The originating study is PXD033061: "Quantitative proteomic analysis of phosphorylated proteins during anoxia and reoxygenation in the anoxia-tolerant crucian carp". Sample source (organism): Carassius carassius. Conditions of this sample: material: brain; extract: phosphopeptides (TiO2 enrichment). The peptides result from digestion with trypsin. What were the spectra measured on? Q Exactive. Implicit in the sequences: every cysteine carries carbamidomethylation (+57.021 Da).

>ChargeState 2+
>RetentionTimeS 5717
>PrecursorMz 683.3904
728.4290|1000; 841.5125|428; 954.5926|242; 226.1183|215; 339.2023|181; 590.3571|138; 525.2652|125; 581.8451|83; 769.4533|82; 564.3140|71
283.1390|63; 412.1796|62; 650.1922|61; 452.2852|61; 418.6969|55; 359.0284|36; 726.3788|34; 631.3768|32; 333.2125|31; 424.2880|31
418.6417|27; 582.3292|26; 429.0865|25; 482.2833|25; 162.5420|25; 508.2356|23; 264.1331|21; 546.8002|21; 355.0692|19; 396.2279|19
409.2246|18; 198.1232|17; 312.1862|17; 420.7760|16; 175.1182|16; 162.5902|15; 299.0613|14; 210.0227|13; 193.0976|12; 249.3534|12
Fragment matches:
mz,ion
333.2125,y(3)
631.3768,y(6)
728.4290,y(7)
841.5125,y(8)
954.5926,y(9)
590.3571,y(11) 2+
412.1796,b(4)
525.2652,b(5)
581.8451,y(11)-NH3 2+
508.2356,b(5)-NH3
198.1232,internal-PQ-CO
226.1183,internal-PQ
283.1390,internal-PGQ
339.2023,internal-PQL
452.2852,internal-PQLL
Plausible peptides: {"DAPQLLPGQLSVK": "99%"}
Modifications: none
Chemical formula: C61H104N16O19
Theoretical neutral mass: 1364.7664 Da
Error: -0.1 ppm
Intensity explained: 79%
Bond coverage: 6 of 12
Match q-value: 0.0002
Observed mass: 1364.766 Da
Stretches of unproven order: D1-A2, P3-Q4, G8-L10, S11-K13